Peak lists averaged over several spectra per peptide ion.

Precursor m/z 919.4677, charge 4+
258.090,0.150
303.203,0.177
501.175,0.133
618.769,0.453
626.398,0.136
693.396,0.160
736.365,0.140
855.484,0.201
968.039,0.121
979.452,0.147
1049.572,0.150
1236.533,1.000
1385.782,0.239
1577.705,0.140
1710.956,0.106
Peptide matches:
- KLIRDSGQVFLQPLNPQYPMIPC(+57.02)NESC(+57.02)SVVGK [90%]
Modified residues: carbamidomethylation on C23 and carbamidomethylation on C27; Chemical formula: C161H260N44O48S3; Calculated monoisotopic mass: 3673.8419 Da; Matched intensity: 97%; Cleavages seen: 9 of 31
Labelled peaks:
258.090,0.150 <internal PC(+57.02)>
303.203,0.177 <y3>
501.175,0.133 <internal PC(+57.02)NE>
618.769,0.453 <y11(2+)>
626.398,0.136 <b5>
693.396,0.160 <b12(2+)>
736.365,0.140 <y7>
855.484,0.201 <b15(2+)>
968.039,0.121 <b17(2+)>
979.452,0.147 <y9>
1049.572,0.150 <b18(2+)>
1236.533,1.000 <y11>
1385.782,0.239 <b12>
1577.705,0.140 <y14>
1710.956,0.106 <?>

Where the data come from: Origin (species): Escherichia coli. Fragmentation was done with HCD.